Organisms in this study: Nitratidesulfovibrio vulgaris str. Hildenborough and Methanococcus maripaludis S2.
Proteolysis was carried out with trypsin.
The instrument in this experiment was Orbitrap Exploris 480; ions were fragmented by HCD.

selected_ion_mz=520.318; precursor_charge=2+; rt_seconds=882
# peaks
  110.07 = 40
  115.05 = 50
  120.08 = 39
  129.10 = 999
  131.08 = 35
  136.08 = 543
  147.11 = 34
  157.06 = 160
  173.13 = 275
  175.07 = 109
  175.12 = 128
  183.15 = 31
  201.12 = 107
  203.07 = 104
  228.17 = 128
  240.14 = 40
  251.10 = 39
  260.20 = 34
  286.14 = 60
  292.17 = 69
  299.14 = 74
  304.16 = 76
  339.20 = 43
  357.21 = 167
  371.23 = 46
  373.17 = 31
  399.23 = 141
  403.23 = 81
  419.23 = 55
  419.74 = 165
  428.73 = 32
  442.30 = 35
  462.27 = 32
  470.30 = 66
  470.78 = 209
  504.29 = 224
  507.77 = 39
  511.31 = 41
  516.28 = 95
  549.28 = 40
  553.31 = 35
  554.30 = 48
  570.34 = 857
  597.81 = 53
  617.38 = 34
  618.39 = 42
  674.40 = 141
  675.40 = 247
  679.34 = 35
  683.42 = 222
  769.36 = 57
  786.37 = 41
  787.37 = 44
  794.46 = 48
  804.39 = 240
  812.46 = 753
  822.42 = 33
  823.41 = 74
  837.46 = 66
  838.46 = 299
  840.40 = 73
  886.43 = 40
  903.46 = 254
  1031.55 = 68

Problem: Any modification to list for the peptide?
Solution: None to report.

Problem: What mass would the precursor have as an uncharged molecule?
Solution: Using (m/z − 1.00728) × 2, the mass is 1038.621 Da.

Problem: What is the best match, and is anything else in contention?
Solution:
1. VKEIPQLGR	0.99

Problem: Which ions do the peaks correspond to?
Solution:
175.12: y1
228.17: b2
339.20: b3-H2O
357.21: b3
371.23: KEI internal
442.30: a4
462.27: y8-NH3++
470.30: b4
470.78: y8++
511.31: precursor-H2O++
553.31: y5-NH3
570.34: y5
683.42: y6
794.46: y7-H2O
812.46: y7